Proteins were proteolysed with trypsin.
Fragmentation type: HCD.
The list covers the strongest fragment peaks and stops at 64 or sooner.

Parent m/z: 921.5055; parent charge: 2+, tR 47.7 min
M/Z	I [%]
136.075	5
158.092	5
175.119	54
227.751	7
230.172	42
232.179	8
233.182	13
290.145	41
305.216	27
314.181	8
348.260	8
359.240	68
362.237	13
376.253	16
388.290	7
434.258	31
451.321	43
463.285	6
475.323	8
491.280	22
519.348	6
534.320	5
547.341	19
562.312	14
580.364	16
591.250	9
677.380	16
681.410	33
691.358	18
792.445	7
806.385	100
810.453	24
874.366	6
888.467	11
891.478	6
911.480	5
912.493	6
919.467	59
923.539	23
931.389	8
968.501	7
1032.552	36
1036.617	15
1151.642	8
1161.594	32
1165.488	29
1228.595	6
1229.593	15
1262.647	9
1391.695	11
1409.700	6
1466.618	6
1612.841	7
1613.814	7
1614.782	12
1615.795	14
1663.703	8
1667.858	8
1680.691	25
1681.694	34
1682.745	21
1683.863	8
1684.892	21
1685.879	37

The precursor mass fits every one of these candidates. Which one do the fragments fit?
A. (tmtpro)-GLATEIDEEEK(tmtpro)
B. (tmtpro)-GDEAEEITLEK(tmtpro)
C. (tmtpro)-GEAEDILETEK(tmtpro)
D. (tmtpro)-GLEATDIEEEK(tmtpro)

(tmtpro)-GEAEDILETEK(tmtpro) (C).

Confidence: 0.99
Matched peaks: 806.385: b_5 | 919.467: b_6 | 451.321: y_1 | 1032.552: b_7 | 681.410: y_3 | 1161.594: b_8 | 305.216: intact tag | 810.453: y_4 | 923.539: y_5 | 491.280: b_2 | 691.358: b_4 | 580.364: y_2 | 1036.617: y_6 | 562.312: b_3 | 362.237: b_1 | 1391.695: b_10 | 1262.647: b_9 | 1151.642: y_7 | 792.445: y_4-H2O | 912.493: parent-H2O^2 | 463.285: a_2 | 891.478: a_6 | 534.320: a_3